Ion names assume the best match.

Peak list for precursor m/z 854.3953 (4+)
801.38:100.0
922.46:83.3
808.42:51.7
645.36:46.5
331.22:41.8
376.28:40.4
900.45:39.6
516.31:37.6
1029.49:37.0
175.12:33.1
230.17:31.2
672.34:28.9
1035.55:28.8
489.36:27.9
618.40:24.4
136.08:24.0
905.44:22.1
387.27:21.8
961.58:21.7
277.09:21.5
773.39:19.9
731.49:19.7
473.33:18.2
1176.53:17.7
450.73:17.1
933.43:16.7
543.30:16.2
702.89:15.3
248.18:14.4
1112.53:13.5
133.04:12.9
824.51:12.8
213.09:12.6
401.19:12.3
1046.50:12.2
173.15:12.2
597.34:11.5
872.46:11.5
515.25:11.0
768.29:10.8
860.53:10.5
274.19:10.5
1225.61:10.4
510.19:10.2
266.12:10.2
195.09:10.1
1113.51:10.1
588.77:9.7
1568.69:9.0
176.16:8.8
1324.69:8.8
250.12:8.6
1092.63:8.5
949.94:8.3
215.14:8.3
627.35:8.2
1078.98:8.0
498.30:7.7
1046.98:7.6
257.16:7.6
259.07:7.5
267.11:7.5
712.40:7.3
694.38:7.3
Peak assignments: 175.12 = y1 +R; 274.19 = y2 +V; 387.27 = y3 +L; 516.31 = y4 +E; 645.36 = y5 +E; 808.42 = y6 +Y; 922.46 = y7 +N; 1035.55 = y8 +I; 1568.69 = y13; 257.16 = y2-NH3; 498.30 = y4-H2O; 627.35 = y5-H2O; 905.44 = y7-NH3; 543.30 = b3-CH4SO; 672.34 = b4-CH4SO; 801.38 = b5-CH4SO; 900.45 = b6-CH4SO; 1029.49 = b7-CH4SO; 1176.53 = b8-CH4SO; 266.12 = int AGH; 133.04 = immonium C(cam); 136.08 = immonium Y; 230.17 = cleaved tag
Assignment: [+229.1629]-M[+15.9949]TEEEVEM[+15.9949]LVAGHEDSNGC[+57.0215]INYEELVR
P(correct): 90%
Modifications: a TMT 6/10/11-plex tag on the N-terminus, oxidation on M1, oxidation on M8 and carbamidomethylation on C19 | Formula: C138[13C]4H225N36[15N]O54S3 | Precursor error: +7.5 ppm | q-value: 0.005 | Protein: Isoform Smooth muscle of Myosin light polypeptide 6 (MYL6, P60660-2) | Position in protein: 120-146 | Measured neutral mass: 3413.552 Da

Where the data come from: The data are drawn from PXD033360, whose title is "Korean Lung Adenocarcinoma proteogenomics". Sample organism: Homo sapiens. The sample: material: lung tissue; clinical group: never-smoker lung adenocarcinoma without EGFR or ALK alteration; extract: tryptic peptides, high-pH reversed-phase fraction, global proteome; fraction: 2. Enzyme: trypsin. Fragmentation: HCD; instrument: Q Exactive.